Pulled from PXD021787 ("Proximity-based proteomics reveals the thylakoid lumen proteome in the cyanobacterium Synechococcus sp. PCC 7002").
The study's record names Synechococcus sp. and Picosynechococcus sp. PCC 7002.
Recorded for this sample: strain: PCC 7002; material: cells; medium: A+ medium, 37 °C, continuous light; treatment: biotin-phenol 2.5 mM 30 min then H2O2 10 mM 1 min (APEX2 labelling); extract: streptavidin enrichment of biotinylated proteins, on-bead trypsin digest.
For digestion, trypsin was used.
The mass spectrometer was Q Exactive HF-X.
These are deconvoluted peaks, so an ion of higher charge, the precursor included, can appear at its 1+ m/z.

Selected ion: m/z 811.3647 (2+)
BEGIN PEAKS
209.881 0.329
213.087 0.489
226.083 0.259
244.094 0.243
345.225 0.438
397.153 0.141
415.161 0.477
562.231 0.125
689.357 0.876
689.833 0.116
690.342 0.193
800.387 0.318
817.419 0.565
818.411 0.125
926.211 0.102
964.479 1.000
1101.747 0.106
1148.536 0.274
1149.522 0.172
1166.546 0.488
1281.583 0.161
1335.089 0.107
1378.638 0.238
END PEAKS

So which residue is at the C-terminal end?
Residue: arginine (R).

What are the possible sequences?
ENPDW[Oxidation]FQGTADAVR
Certainty: probable, 90%

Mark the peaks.
213.087 [PD internal], 226.083 [b2-H2O+], 244.094 [b2+], 345.225 [y3+], 415.161 [PDW[Oxidation] internal], 562.231 [PDW[Oxidation]F internal], 689.357 [y7+], 689.833 [y12++], 800.387 [y8-NH3+], 817.419 [y8+], 964.479 [y9+], 1148.536 [y10-H2O+], 1149.522 [y10-NH3+], 1166.546 [y10+], 1281.583 [y11+], 1378.638 [y12+]